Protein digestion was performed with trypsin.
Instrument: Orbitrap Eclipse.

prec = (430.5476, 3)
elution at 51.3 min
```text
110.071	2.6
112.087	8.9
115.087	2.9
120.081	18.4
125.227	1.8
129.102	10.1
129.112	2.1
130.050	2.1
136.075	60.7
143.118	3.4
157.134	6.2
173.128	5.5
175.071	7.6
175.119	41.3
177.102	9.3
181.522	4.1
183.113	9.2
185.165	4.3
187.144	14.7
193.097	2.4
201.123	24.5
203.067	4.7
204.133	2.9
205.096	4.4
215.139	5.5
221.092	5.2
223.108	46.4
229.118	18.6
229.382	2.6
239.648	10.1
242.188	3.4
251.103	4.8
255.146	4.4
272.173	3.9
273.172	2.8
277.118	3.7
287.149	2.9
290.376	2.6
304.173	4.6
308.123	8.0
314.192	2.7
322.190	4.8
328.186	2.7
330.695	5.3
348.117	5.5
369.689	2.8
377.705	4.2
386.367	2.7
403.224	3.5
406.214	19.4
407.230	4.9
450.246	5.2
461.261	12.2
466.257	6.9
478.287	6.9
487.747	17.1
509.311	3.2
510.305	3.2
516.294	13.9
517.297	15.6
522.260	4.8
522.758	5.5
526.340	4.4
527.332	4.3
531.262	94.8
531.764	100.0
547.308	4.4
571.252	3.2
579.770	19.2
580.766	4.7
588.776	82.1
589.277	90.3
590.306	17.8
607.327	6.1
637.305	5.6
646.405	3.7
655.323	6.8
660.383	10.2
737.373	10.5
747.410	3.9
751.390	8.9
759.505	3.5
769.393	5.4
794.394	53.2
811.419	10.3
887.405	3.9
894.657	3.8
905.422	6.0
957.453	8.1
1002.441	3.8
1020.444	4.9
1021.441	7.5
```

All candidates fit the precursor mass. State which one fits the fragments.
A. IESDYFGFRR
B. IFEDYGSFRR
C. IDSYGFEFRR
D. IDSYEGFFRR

The answer is C. Count the b and y ions that match: 4 for A, 4 for B, 12 for C and 9 for D.

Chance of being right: 99%
Explained peaks: [(531.764, "y8++ M+1"), (531.262, "y8++"), (589.277, "y9++ M+1"), (588.776, "y9++"), (136.075, "Imm-Y"), (794.394, "y6-NH3"), (223.108, "int. SY-CO"), (175.119, "y1"), (201.123, "a2"), (406.214, "y6++"), (579.770, "y9-H2O++"), (229.118, "b2"), (120.081, "Imm-F"), (590.306, "y4-NH3"), (487.747, "y7++"), (461.261, "y3-NH3"), (737.373, "y5-NH3"), (811.419, "y6"), (239.648, "y3++"), (177.102, "int. GF-CO"), (112.087, "Imm-R-NH3"), (957.453, "y7-NH3"), (308.123, "int. SYG"), (175.071, "int. DS-CO"), (478.287, "y3"), (607.327, "y4"), (522.758, "y8-H2O++ M+1"), (221.092, "int. YG"), (251.103, "int. SY"), (522.260, "y8-H2O++"), (203.067, "int. DS"), (304.173, "y4++"), (205.096, "int. GF"), (377.705, "y5++"), (277.118, "int. FE"), (314.192, "y2-NH3"), (193.097, "int. YG-CO"), (129.112, "Imm-R")]